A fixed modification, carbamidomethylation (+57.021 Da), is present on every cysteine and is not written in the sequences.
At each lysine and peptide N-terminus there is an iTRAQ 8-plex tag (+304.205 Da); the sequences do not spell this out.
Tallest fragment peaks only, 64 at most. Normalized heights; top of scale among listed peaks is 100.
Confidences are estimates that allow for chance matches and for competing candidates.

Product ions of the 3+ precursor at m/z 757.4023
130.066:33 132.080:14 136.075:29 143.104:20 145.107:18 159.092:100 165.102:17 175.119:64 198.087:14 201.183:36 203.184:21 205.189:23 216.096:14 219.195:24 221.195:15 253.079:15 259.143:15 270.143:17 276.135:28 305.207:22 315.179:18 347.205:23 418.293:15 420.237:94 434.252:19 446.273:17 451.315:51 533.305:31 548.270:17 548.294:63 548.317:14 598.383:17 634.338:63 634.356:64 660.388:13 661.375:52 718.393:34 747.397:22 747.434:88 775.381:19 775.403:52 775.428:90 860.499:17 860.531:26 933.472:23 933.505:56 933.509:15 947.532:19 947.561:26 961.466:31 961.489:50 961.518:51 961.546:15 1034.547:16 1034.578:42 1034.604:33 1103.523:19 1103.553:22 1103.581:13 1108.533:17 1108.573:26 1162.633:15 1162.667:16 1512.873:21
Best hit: DQLGGWFQSSLLTSVATR - 99%
Molecular formula: C94[13C]7H160N27[15N]O31
Precursor error: -7.0 ppm
Backbone bonds with an ion: 16 of 17
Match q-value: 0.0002
Protein match: isoleucine--tRNA ligase (IARS2, A0ABI7W322)
Taxon: Felis catus
Order not shown by the fragments: A16-T17
Matched peaks: 159.092 -> imm W, 165.102 -> y3-H2O²⁺, 175.119 -> y1, 198.087 -> int. QS-H2O, 216.096 -> int. QS, 259.143 -> y2-NH3, 276.135 -> int. FQ, 347.205 -> y3, 420.237 -> b1, 446.273 -> y4, 533.305 -> y5, 548.294 -> b2, 634.356 -> y6, 661.375 -> b3, 718.393 -> b4, 747.434 -> y7, 775.428 -> b5, 860.531 -> y8, 933.509 -> a6, 947.561 -> y9, 961.518 -> b6, 1034.578 -> y10, 1108.573 -> b7, 1162.633 -> y11

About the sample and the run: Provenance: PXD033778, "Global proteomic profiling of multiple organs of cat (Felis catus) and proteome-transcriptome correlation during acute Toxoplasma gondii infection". Taxonomy: Felis catus. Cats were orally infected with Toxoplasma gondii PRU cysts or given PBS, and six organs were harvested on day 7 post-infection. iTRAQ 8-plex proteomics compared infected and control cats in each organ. The proteins had been digested by trypsin. MS used: TripleTOF 5600.